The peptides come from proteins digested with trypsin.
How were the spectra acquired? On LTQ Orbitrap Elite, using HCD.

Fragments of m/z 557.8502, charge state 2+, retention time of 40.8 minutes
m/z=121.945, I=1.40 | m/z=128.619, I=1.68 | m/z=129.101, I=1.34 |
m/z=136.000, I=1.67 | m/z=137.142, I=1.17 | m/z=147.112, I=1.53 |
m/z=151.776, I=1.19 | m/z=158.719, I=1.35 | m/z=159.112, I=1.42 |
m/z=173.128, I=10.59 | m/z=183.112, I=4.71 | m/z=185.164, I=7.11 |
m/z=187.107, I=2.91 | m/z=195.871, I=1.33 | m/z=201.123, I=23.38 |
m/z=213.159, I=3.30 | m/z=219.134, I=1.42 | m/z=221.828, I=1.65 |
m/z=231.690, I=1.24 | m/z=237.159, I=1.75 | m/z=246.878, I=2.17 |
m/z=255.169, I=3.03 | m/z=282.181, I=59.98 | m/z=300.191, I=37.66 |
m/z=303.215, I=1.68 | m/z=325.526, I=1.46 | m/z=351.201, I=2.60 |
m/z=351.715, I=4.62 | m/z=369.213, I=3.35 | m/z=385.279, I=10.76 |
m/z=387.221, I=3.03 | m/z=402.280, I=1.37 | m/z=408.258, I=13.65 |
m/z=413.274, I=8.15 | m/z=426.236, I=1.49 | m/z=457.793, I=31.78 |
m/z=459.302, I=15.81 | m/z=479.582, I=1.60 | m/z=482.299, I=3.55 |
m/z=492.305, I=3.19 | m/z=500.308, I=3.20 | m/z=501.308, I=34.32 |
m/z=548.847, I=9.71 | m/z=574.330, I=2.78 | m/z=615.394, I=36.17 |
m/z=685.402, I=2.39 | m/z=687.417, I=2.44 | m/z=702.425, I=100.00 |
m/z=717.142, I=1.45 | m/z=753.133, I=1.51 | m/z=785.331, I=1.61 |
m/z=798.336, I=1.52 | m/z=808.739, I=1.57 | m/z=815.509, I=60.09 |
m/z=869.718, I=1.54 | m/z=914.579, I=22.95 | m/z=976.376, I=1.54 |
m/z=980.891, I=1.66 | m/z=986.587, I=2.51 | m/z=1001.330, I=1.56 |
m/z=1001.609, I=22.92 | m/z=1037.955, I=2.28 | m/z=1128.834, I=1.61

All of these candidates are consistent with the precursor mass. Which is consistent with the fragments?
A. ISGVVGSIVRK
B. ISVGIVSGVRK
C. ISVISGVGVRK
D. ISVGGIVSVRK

The answer is C. The number of matched b and y ions is 8 for A, 12 for B, 17 for C and 11 for D.

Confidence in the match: very strong
Fragment ions:
147.112: y1
303.215: y2
402.280: y3
459.302: y4
615.394: y6
702.425: y7
351.715: y7^2+
815.509: y8
408.258: y8^2+
914.579: y9
457.793: y9^2+
1001.609: y10
501.308: y10^2+
201.123: b2
300.191: b3
413.274: b4
500.308: b5
129.101: y1-H2O
685.402: y7-NH3
492.305: y10-H2O^2+
183.112: b2-H2O
282.181: b3-H2O
482.299: b5-H2O
173.128: a2
385.279: a4
548.847: prec-H2O^2+
159.112: internal SV-CO
185.164: internal VI-CO
187.107: internal SV
213.159: internal VI
387.221: internal SVIS